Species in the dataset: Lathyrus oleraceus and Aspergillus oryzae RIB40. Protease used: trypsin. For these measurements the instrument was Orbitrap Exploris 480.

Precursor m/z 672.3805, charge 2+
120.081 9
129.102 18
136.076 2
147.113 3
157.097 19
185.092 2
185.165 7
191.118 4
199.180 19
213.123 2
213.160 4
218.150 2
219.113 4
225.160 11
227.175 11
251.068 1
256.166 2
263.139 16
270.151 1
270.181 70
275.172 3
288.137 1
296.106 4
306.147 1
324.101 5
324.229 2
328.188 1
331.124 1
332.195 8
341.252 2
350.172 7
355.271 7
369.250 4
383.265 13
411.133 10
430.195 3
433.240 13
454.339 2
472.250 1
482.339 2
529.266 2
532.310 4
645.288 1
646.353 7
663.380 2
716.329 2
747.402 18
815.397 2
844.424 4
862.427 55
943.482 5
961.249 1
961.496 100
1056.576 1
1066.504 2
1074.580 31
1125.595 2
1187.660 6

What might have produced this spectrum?
GVLIVDTNVTGGAK
Match probability: 0.99

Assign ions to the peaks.
129.102	a2
147.113	y1
157.097	b2
185.165	int VL-CO
199.180	int LI-CO
213.160	int VL
218.150	y2
227.175	int LI
270.181	b3
275.172	y3
328.188	int IVD
331.124	int DTN
332.195	y4
355.271	a4
383.265	b4
430.195	int VDTN
433.240	y5
454.339	a5
472.250	y10-H2O(2+)
482.339	b5
532.310	y6
646.353	y7
663.380	precursor-H2O(2+)
747.402	y8
844.424	y9-H2O
862.427	y9
943.482	y10-H2O
961.496	y10
1056.576	y11-H2O
1074.580	y11
1187.660	y12

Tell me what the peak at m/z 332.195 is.
Ion y4 is the peak at m/z 332.195: the last 4 residues (GGAK), charge 1+.

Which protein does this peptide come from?
DNA, SC102 (AO090102000327, Q2UAM5, Aspergillus oryzae), residues 386 to 399.